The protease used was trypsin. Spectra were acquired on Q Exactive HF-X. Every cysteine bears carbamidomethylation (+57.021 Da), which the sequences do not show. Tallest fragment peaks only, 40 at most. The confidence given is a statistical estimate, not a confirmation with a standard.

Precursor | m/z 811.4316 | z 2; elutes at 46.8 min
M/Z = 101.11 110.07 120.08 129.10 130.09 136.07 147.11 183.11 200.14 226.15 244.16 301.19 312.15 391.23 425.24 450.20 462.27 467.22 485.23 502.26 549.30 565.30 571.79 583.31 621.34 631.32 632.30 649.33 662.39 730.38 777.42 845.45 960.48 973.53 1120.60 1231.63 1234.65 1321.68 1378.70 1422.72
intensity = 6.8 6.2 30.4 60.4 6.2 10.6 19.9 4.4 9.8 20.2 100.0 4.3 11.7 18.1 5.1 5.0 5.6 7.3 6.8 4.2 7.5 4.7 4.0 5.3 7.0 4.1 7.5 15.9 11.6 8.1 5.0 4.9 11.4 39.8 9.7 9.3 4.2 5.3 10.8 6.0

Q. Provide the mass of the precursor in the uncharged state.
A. 1620.849 Da [(m/z − 1.00728) × 2].

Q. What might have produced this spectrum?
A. KATSNFPVDLSAFPK [99%]

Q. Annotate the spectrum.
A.
- 147.11: y1
- 244.16: y2
- 391.23: y3
- 462.27: y4
- 549.30: y5
- 662.39: y6
- 777.42: y7
- 973.53: y9
- 1120.60: y10
- 1234.65: y11
- 1321.68: y12
- 1422.72: y13
- 200.14: b2
- 301.19: b3
- 502.26: b5
- 649.33: b6
- 845.45: b8
- 960.48: b9
- 1231.63: b12
- 1378.70: b13
- 129.10: y1-H2O
- 130.09: y1-NH3
- 226.15: y2-H2O
- 183.11: b2-NH3
- 485.23: b5-NH3
- 631.32: b6-H2O
- 632.30: b6-NH3
- 571.79: b11-H2O^2+
- 101.11: a1
- 621.34: a6
- 312.15: int PVD
- 425.24: int PVDL
- 450.20: int TSNF
- 583.31: int PVDLSA
- 120.08: imm(F)

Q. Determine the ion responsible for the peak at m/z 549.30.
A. The peak at m/z 549.30 comes from y5, that is, the last 5 residues (SAFPK), charge 1+.

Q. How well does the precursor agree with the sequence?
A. Compared with the calculated m/z (811.4329), the error amounts to -1.5 ppm.